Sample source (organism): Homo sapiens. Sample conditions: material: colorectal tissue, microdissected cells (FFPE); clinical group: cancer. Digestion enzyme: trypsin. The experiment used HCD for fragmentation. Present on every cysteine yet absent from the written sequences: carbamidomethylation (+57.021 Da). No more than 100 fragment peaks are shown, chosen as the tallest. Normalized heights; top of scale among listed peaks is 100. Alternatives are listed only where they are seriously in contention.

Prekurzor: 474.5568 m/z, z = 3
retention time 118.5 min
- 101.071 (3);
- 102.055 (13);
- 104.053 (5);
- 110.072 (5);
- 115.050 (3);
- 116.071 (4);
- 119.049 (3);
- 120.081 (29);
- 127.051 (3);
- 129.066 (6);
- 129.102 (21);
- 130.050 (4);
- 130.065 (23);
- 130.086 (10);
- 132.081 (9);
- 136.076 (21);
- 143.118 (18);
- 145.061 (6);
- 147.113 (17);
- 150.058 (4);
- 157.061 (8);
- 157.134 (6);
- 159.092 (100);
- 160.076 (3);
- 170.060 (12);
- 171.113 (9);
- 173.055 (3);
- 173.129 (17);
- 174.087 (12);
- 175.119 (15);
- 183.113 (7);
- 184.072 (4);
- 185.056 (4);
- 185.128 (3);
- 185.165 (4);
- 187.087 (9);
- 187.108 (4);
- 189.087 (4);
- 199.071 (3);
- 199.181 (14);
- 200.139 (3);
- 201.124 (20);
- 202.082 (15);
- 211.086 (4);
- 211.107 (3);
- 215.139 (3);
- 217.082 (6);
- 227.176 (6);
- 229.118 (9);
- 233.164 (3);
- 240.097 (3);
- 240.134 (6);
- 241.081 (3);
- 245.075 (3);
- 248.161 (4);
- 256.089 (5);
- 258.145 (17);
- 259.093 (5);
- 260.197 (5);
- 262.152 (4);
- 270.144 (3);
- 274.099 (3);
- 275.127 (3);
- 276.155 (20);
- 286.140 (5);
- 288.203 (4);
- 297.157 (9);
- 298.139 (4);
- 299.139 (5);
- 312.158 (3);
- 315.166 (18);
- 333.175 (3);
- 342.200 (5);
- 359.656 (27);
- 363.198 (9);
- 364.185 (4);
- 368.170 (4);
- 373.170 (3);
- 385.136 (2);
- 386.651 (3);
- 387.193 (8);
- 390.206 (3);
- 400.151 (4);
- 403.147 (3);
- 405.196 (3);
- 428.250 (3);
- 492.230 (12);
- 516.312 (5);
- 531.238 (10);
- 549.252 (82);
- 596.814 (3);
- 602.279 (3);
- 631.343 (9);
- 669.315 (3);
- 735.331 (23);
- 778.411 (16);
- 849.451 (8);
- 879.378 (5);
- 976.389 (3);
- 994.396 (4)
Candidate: NSLLN(deam)GSWGSEEK
Certainty: 99%
Molecular formula: C60H92N16O24; Matched intensity: 61%; Bonds covered: 10 of 12; Protein match: Galectin-4 (LGALS4, P56470); Protein's organism: Homo sapiens; Observed mass: 1420.649 Da; Order not fixed by the main ion series: N1-S2, G6-S7
Annotated peaks:
immonium E 102.055
int(GS-H2O) 127.051
y1-H2O 129.102
y1-NH3 130.086
int(GS) 145.061
y1 147.113
immonium W 159.092
int(N(deam)G) 173.055
int(SL-CO) 173.129
a2 174.087
int(SL-H2O) 183.113
b2-H2O 184.072
b2-NH3 185.056
int(SE-CO) 189.087
int(SE-H2O) 199.071
int(LL-CO) 199.181
int(SL) 201.124
b2 202.082
int(SE) 217.082
int(LL) 227.176
int(LN(deam)) 229.118
int(EE-H2O) 241.081
y2-H2O 258.145
int(EE) 259.093
y5++ 275.127
y2 276.155
int(LN(deam)G) 286.140
b3-H2O 297.157
b3-NH3 298.139
b3 315.166
int(LLN(deam)) 342.200
y6-NH3++ 359.656
y6++ 368.170
int(LN(deam)GS) 373.170
int(GSEE) 403.147
y3 405.196
b4 428.250
y4 492.230
y5-H2O 531.238
y5 549.252
y11-NH3++ 602.279
b7-H2O 669.315
y6 735.331
y8 879.378